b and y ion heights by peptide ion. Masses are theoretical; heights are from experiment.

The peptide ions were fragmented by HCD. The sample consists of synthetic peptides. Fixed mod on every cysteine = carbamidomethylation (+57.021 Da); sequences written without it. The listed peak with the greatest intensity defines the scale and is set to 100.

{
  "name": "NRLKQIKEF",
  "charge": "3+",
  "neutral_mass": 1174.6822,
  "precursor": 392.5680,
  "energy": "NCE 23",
  "peaks": [[753.473,8.0,"b6"],[664.366,29.6,"y5"],[640.389,6.5,"b5"],[536.308,51.3,"y4"],[531.327,5.3,"y8++"],[512.330,100.0,"b4"],[505.809,94.6,"b8++"],[453.276,5.5,"y7++"],[441.288,39.6,"b7++"],[423.224,27.5,"y3"],[396.734,6.9,"y6++"],[384.235,38.1,"b3"],[377.240,73.6,"b6++"],[332.687,21.3,"y5++"],[320.698,27.1,"b5++"],[295.129,3.9,"y2"],[271.151,19.3,"b2"],[268.658,0.9,"y4++"],[256.669,9.4,"b4++"],[166.086,56.3,"y1"],[136.079,0.8,"b2++"]]
}

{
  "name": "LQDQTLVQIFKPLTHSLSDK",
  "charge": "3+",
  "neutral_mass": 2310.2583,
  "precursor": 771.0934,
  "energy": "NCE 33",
  "peaks": [[1513.837,21.9,"y13"],[1385.779,17.0,"y12"],[1272.695,32.3,"y11"],[1125.626,24.5,"y10"],[1099.594,22.2,"y19++"],[1035.565,100.0,"y18++"],[997.531,96.0,"y9"],[978.052,17.5,"y17++"],[914.022,24.5,"y16++"],[900.479,14.9,"y8"],[863.499,26.7,"y15++"],[806.956,33.2,"y14++"],[798.436,12.0,"b7"],[787.394,18.1,"y7"],[757.422,26.2,"y13++"],[686.347,22.8,"y6"],[563.317,7.2,"y10++"],[549.288,19.1,"y5"],[462.256,9.8,"y4"],[357.177,19.5,"b3"],[349.172,14.4,"y3"],[242.150,70.3,"b2"],[147.113,20.7,"y1"]]
}

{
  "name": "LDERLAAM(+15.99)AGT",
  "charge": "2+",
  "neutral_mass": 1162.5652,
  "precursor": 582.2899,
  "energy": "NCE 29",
  "peaks": [[1050.488,5.1,"y10"],[1044.514,16.1,"b10"],[987.493,40.8,"b9"],[935.461,5.8,"y9"],[916.456,80.1,"b8"],[806.419,2.4,"y8"],[769.420,76.3,"b7"],[698.383,42.0,"b6"],[627.346,10.8,"b5"],[522.761,12.3,"b10++"],[514.262,13.5,"b4"],[494.250,20.5,"b9++"],[466.197,7.1,"y5"],[458.731,100.0,"b8++"],[395.159,7.3,"y4"],[385.214,17.2,"b7++"],[358.161,1.4,"b3"],[349.695,2.6,"b6++"],[248.124,7.2,"y3"],[229.118,10.6,"b2"],[177.087,21.8,"y2"],[120.066,24.3,"y1"]]
}

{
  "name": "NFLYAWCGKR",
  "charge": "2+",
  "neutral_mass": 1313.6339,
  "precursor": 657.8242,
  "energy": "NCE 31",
  "peaks": [[1053.530,48.2,"y8"],[940.446,100.0,"y7"],[777.382,56.2,"y6"],[706.345,28.5,"y5"],[609.303,1.0,"b5"],[600.803,5.7,"y9++"],[538.266,2.5,"b4"],[527.269,12.9,"y8++"],[520.266,11.5,"y4"],[470.727,9.4,"y7++"],[389.195,3.7,"y6++"],[375.203,45.0,"b3"],[360.235,4.7,"y3"],[353.676,0.6,"y5++"],[303.214,0.5,"y2"],[262.119,42.6,"b2"],[175.119,9.5,"y1"]]
}

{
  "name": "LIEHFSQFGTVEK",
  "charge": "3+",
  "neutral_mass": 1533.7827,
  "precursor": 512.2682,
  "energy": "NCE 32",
  "peaks": [[1042.520,36.7,"y9"],[895.452,33.2,"y8"],[855.436,28.0,"b7"],[727.377,22.1,"b6"],[711.357,54.4,"y12++"],[680.361,84.0,"y6"],[654.815,30.6,"y11++"],[640.345,17.2,"b5"],[590.293,65.5,"y10++"],[533.293,100.0,"y5"],[493.277,17.9,"b4"],[476.271,13.5,"y4"],[375.224,24.9,"y3"],[276.155,41.6,"y2"],[227.175,55.8,"b2"],[147.113,62.8,"y1"]]
}

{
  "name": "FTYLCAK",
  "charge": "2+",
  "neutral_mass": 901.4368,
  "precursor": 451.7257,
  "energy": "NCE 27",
  "peaks": [[755.376,47.5,"y6"],[654.328,100.0,"y5"],[525.271,0.3,"b4"],[491.265,26.5,"y4"],[412.187,1.6,"b3"],[378.181,25.3,"y3"],[327.668,3.2,"y5++"],[249.123,21.3,"b2"],[218.150,5.3,"y2"],[147.113,2.3,"y1"]]
}

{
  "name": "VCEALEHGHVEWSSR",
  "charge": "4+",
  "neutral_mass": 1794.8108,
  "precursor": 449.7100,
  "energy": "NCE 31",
  "peaks": [[957.454,55.6,"y8"],[900.432,18.5,"y7"],[768.863,26.0,"y13++"],[763.373,55.9,"y6"],[704.342,100.0,"y12++"],[668.823,39.4,"y11++"],[664.305,77.0,"y5"],[612.281,34.7,"y10++"],[547.760,65.5,"y9++"],[535.262,95.8,"y4"],[517.230,13.7,"b9++"],[479.230,23.1,"y8++"],[450.720,16.0,"y7++"],[389.149,12.7,"b3"],[349.183,55.0,"y3"],[262.151,13.9,"y2"],[260.106,12.2,"b2"],[175.119,29.7,"y1"]]
}

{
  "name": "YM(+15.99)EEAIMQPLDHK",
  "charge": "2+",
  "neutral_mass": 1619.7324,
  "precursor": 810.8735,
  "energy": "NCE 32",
  "peaks": [[1310.641,33.2,"y11"],[1181.598,16.4,"y10"],[1052.556,32.2,"y9"],[1012.411,1.4,"b8"],[981.519,26.4,"y8"],[884.353,1.8,"b7"],[868.435,52.3,"y7"],[753.312,7.6,"b6"],[737.394,5.7,"y6"],[729.342,3.3,"y12++"],[640.228,15.1,"b5"],[609.336,100.0,"y5"],[569.191,13.2,"b4"],[512.283,3.3,"y4"],[440.149,25.6,"b3"],[399.199,14.6,"y3"],[311.106,49.5,"b2"],[284.172,52.3,"y2"],[147.113,6.2,"y1"]]
}

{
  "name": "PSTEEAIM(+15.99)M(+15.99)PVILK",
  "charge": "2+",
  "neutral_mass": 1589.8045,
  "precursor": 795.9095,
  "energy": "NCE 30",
  "peaks": [[1493.759,23.0,"y13"],[1406.727,24.6,"y12"],[1331.622,21.7,"b12"],[1305.679,23.2,"y11"],[1218.538,17.5,"b11"],[1176.637,55.2,"y10"],[1047.594,84.9,"y9"],[1022.417,37.7,"b9"],[976.557,65.2,"y8"],[875.382,20.1,"b8"],[863.473,89.8,"y7"],[728.346,43.4,"b7"],[716.438,37.4,"y6"],[615.262,74.2,"b6"],[569.402,76.6,"y5"],[544.225,63.7,"b5"],[472.349,4.2,"y4"],[415.182,63.8,"b4"],[373.281,56.7,"y3"],[286.140,31.9,"b3"],[260.197,100.0,"y2"],[185.092,54.5,"b2"],[147.113,69.6,"y1"]]
}

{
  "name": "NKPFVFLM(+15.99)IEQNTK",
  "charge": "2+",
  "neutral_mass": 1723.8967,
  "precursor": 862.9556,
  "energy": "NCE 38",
  "peaks": [[1139.577,53.3,"y9"],[992.508,34.5,"y8"],[879.424,50.3,"y7"],[732.389,62.6,"y6"],[619.305,88.2,"y5"],[490.262,50.2,"y4"],[362.203,75.9,"y3"],[248.160,71.2,"y2"],[243.145,52.2,"b2"],[147.113,100.0,"y1"]]
}

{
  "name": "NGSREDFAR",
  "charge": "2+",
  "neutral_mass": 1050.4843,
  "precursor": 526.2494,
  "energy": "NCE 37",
  "peaks": [[877.380,24.8,"b8"],[806.343,26.5,"b7"],[659.274,99.4,"b6"],[637.294,38.4,"y5"],[544.247,6.0,"b5"],[508.251,30.2,"y4"],[469.228,7.5,"y8++"],[440.717,5.0,"y7++"],[415.205,8.6,"b4"],[403.675,1.8,"b7++"],[397.201,4.1,"y6++"],[393.224,100.0,"y3"],[330.141,1.4,"b6++"],[259.104,3.3,"b3"],[246.156,12.5,"y2"],[175.119,82.5,"y1"],[172.072,15.6,"b2"]]
}

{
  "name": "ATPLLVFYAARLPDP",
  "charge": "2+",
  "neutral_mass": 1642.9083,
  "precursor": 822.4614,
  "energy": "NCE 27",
  "peaks": [[1528.852,8.5,"b14"],[1471.831,5.6,"y13"],[1316.772,43.8,"b12"],[1261.694,25.4,"y11"],[1203.688,25.2,"b11"],[1148.610,60.3,"y10"],[1049.542,100.0,"y9"],[902.473,45.8,"y8"],[739.410,38.2,"y7"],[736.419,40.9,"y13++"],[668.373,33.7,"y6"],[597.336,18.0,"y5"],[595.381,22.6,"b6"],[496.313,32.1,"b5"],[441.234,20.4,"y4"],[383.229,22.2,"b4"],[328.150,45.4,"y3"],[116.071,16.3,"y1"]]
}

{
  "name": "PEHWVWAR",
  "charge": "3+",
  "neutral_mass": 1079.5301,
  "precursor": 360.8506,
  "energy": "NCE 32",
  "peaks": [[717.383,16.5,"y5"],[550.241,8.9,"b4"],[531.304,32.3,"y4"],[432.235,100.0,"y3"],[427.725,4.1,"y6++"],[364.162,57.9,"b3"],[275.624,13.0,"b4++"],[246.156,30.1,"y2"],[227.103,4.8,"b2"],[175.119,54.6,"y1"]]
}